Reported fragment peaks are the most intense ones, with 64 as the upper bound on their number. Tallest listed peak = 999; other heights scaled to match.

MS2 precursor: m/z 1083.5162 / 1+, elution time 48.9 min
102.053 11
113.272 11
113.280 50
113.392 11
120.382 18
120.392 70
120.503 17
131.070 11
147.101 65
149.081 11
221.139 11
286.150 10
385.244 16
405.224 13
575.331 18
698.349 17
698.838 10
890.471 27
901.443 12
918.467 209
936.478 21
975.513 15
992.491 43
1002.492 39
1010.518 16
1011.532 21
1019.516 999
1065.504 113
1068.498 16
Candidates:
1. REFAVVTDM[+15.9949], probability 0.90
Precursor error: +2.1 ppm; Explained intensity: 73%; Bond coverage: 2 of 8; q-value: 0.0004; Source protein: Ankyrin repeat domain-containing protein 10 (ANKRD10, Q9NXR5)
Annotated peaks: 286.150 (b2), 918.467 (b8), 901.443 (b8-17), 405.224 (a3), 890.471 (a8), 1019.516 (precursor-64), 1065.504 (precursor-18)

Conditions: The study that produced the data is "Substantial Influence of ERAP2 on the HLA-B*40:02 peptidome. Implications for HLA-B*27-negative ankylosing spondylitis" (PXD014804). The sample was sourced from Homo sapiens. Sample conditions: strain: HMy2.C1R transfected with HLA-B*40:02; material: B lymphoblastoid cells; extract: HLA class I-bound peptides (W6/32 immunoaffinity, acid elution). Enzyme: none (no digestion step). Spectra were acquired by HCD fragmentation; the instrument was Q Exactive.